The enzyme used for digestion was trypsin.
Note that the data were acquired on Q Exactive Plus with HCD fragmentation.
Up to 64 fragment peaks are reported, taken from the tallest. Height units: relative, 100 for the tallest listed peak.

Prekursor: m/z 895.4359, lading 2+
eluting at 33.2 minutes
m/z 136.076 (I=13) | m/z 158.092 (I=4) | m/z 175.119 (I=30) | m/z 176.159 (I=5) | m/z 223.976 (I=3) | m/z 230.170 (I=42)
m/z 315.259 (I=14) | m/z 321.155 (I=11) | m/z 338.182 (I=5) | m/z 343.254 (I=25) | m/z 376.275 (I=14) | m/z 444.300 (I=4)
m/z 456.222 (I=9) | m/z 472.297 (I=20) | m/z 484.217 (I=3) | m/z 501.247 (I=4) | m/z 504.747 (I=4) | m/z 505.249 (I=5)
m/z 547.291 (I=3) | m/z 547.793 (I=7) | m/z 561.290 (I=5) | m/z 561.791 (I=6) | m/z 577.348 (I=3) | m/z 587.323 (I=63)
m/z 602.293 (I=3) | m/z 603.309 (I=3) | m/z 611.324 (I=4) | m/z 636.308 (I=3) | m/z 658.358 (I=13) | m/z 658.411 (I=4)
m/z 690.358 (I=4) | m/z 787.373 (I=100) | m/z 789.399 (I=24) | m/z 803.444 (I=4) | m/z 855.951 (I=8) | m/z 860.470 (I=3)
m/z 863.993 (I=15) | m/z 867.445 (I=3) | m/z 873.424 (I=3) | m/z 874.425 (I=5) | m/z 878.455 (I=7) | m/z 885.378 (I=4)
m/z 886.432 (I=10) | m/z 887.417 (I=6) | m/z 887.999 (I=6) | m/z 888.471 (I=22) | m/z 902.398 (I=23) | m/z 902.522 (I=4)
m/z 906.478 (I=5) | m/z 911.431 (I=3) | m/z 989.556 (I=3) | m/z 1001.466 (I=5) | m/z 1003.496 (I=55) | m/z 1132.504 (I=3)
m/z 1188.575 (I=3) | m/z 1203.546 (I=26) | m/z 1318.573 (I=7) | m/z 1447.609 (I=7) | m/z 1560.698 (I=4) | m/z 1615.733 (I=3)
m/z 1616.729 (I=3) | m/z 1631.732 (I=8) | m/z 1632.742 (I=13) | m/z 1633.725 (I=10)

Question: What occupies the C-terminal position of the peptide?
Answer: R, arginine.

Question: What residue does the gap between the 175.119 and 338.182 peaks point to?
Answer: Spacing 163.063 -> tyrosine (Y), residue mass 163.063.

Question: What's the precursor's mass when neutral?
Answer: 1788.857 Da, i.e. (m/z − 1.00728) × 2.

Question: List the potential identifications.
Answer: (tmt)-LEDAMVN(deam)GQTYYR
Confidence: almost certain, 99%

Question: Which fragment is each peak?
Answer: 136.076 (Y immonium), 158.092 (y1-NH3+), 175.119 (y1+), 230.170 (tag ion), 315.259 (a1+), 321.155 (y2-NH3+), 338.182 (y2+), 343.254 (b1+), 444.300 (a2+), 472.297 (b2+), 484.217 (y3-NH3+), 501.247 (y3+), 587.323 (b3+), 602.293 (y4+), 658.358 (b4+), 787.373 (y6+), 789.399 (b5+), 860.470 (a6+), 885.378 (y7-NH3+), 886.432 (parent-H2O++), 888.471 (b6+), 902.398 (y7+), 1001.466 (y8+), 1003.496 (b7+), 1132.504 (y9+), 1188.575 (b9+), 1203.546 (y10+), 1318.573 (y11+), 1447.609 (y12+)

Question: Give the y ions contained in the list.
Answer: y1, y2, y3, y4, y6, y7, y8, y9, y10, y11 and y12.

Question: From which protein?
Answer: Sporulation related domain-containing protein (E8L03_08030, A0ABX6NE49), residues 126 to 138; number of other genes with the same peptide: 1.

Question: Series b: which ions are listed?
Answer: b1, b2, b3, b4, b5, b6, b7 and b9.

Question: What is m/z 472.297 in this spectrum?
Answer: Assignment for m/z 472.297: b2+, i.e. the first 2 residues (LE), charge 1+.